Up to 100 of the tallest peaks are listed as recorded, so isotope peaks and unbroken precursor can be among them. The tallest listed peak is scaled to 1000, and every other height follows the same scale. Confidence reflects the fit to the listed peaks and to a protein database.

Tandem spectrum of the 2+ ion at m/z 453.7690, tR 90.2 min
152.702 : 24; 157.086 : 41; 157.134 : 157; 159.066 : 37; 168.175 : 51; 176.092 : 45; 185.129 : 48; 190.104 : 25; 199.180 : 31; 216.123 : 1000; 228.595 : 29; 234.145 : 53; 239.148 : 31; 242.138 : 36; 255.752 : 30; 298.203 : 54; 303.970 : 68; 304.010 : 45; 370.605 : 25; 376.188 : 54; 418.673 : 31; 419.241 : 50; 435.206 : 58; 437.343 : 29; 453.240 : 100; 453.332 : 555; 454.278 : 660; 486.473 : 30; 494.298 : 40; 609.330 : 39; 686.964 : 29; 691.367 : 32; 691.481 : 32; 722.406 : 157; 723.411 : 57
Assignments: 234.145 [y2] | 494.298 [y4] | 609.330 [y5] | 722.406 [y6] | 185.129 [b2] | 157.134 [a2] | 376.188 [int. LDF] | 723.411 [y6 13C]
Top hit: ALLDFLSK
ID confidence: secure, 98%
Mods: none
Elemental formula: C43H71N9O12
Theoretical neutral mass: 905.5222 Da
Share of listed intensity explained: 16%
Bond coverage: 4 of 7
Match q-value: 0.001
Measured neutral mass: 905.523 Da
Residues whose order the peaks leave open: A1-L2, F5-L6, S7-K8

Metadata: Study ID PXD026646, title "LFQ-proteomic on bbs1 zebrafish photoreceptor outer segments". Sampled organism(s): Danio rerio. Sample details: material: photoreceptor outer segments (retina); genotype: bbs1 knockout; time: adult, 5 months; extract: sucrose gradient enriched outer segments. Protease used: trypsin. Run on Q Exactive HF, fragmented with HCD.